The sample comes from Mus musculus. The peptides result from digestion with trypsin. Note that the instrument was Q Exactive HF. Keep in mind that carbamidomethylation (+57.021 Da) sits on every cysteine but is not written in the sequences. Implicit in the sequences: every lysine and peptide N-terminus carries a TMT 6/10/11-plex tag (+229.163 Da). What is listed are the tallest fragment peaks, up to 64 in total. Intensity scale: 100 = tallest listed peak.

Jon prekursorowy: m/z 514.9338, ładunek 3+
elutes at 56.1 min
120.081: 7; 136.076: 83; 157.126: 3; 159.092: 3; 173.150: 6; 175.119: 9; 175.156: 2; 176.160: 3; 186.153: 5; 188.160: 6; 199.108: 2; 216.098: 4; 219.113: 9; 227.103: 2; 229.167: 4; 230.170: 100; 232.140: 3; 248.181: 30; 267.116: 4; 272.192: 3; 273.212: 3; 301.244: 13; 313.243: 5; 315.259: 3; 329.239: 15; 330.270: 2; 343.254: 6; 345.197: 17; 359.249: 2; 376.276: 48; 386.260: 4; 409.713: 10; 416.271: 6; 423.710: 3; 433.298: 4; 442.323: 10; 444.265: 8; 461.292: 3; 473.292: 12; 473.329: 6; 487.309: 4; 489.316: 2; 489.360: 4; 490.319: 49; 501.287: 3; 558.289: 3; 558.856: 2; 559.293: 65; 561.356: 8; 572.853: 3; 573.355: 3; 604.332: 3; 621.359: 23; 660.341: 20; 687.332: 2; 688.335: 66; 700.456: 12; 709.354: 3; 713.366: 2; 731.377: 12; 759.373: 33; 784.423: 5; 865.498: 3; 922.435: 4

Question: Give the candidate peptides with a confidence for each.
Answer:
- DVDEAYMNK, probability 99%

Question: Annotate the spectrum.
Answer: Imm-Y (136.08), intact tag (230.17), b1 (345.20), y1-17 (359.25), y1 (376.28), a2 (416.27), b2 (444.27), y2-17 (473.29), y2 (490.32), b3 (559.29), y3-17 (604.33), y3 (621.36), a4 (660.34), b4 (688.34), a5 (731.38), b5 (759.37), y4 (784.42), b6 (922.44)

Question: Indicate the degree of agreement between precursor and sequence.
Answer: By calculation the m/z is 514.9340, which means an error of -0.4 ppm.